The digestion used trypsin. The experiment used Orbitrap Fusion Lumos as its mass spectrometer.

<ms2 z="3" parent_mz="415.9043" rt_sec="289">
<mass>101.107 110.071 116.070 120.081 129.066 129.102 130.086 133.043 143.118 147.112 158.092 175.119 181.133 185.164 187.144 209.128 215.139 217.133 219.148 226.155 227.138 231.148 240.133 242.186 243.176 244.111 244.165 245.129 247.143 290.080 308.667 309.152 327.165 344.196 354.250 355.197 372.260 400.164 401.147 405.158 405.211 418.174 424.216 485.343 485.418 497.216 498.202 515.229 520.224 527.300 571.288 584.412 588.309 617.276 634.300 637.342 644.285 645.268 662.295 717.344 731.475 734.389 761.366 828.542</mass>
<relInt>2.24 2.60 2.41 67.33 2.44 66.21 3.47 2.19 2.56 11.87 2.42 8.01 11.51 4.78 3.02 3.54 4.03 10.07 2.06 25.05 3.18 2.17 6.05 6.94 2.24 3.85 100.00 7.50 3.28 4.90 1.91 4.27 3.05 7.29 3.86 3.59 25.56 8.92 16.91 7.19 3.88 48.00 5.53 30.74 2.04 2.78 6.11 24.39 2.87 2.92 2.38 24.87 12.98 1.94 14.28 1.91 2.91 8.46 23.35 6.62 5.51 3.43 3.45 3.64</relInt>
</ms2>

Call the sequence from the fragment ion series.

From precursor m/z 415.9043 and charge 3+, the neutral mass comes to 1244.691 Da.

Start at 19.018 (water plus a proton) and follow the y series from the C-terminus:
y1 147.112: +128.094 = K
y2 244.165: +97.053 = P
y3 372.260: +128.095 = K
y4 485.343: +113.083 = L/I
y5 584.412: +99.069 = V
y6 731.475: +147.063 = F
Last y ion to whole peptide (MH+): 514.22 = residues not identified by this step

b ladder, read from the N-terminal end, beginning with a proton (1.007):
b 418.174: +417.167 = residues not identified by this step
b 515.229: +97.055 = P
b 662.295: +147.066 = F
b 761.366: +99.071 = V

Reading, N- to C-terminus: (417.167 Da)PFVLKPK (unresolved stretches are given as masses). L is written for L/I.

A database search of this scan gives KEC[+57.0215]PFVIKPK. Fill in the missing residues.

KEC[+57.0215] weighs 417.168, for the gap of 417.167.
Peptide mass: 1244.695 Da (calculated).

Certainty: 99%
Peaks accounted for:
101.11	a1
120.08	immonium F
129.10	y1-H2O
130.09	y1-NH3
133.04	immonium C(cam)
147.11	y1
217.13	internal PF-CO
219.15	internal FV-CO
226.16	y2-H2O
227.14	y2-NH3
240.13	b2-H2O
242.19	internal IK
243.18	y4^2
244.17	y2
245.13	internal PF
247.14	internal FV
290.08	internal EC[+57.0215]
344.20	internal PFV
354.25	y3-H2O
372.26	y3
400.16	b3-H2O
401.15	b3-NH3
405.16	internal C[+57.0215]PF
418.17	b3
485.34	y4
497.22	b4-H2O
498.20	b4-NH3
515.23	b4
584.41	y5
634.30	a5
644.29	b5-H2O
645.27	b5-NH3
662.30	b5
731.48	y6
761.37	b6